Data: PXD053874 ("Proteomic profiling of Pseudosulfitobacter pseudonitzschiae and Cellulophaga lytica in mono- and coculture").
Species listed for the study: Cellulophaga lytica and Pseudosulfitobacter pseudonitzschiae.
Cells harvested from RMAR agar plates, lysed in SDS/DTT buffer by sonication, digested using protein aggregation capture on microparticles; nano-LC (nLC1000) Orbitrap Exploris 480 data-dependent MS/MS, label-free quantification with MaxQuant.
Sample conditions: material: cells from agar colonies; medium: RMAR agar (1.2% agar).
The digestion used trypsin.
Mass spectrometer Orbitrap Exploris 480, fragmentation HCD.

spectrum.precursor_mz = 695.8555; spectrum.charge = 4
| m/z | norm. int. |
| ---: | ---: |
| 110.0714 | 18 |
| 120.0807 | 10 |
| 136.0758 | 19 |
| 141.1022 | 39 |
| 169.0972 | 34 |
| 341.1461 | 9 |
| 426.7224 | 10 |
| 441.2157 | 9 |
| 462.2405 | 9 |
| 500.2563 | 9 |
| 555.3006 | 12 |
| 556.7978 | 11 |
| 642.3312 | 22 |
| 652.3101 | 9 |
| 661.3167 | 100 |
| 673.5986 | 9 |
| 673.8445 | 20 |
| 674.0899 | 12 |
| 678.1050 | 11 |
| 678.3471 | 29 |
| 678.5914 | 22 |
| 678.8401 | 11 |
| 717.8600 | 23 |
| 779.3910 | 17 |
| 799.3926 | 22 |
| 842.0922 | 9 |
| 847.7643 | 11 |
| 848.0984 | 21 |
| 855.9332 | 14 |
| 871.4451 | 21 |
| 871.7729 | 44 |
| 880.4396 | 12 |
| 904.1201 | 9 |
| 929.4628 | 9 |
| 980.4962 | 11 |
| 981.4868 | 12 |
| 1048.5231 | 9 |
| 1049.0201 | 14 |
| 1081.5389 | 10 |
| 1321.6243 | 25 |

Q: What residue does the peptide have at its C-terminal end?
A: It is arginine (R).

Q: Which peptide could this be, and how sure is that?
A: APAFNAIHTFLYLPNETTHSGSHVR
ID confidence: 0.99
Also possible: none

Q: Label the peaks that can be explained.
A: 110.0714 imm(H); 120.0807 imm(F); 136.0758 imm(Y); 141.1022 a2; 169.0972 b2; 341.1461 PNE internal; 441.2157 y12+++; 462.2405 b9++; 555.3006 y5; 642.3312 y6; 652.3101 y12-H2O++; 661.3167 y12++; 673.8445 b12++; 717.8600 y13++; 779.3910 y7; 799.3926 y14++; 847.7643 y22+++; 848.0984 y22+++ 13C; 855.9332 y15++; 871.4451 y23+++; 871.7729 y23+++ 13C; 880.4396 y8; 929.4628 y16++; 981.4868 y9; 1048.5231 y18++; 1049.0201 y18++ 13C; 1321.6243 y12

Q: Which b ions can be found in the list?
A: b2, b9 and b12.

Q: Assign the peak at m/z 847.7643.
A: The peak at m/z 847.7643 is assigned to y22+++, which represents the last 22 residues (FNAIHTFLYLPNETTHSGSHVR), charge 3+.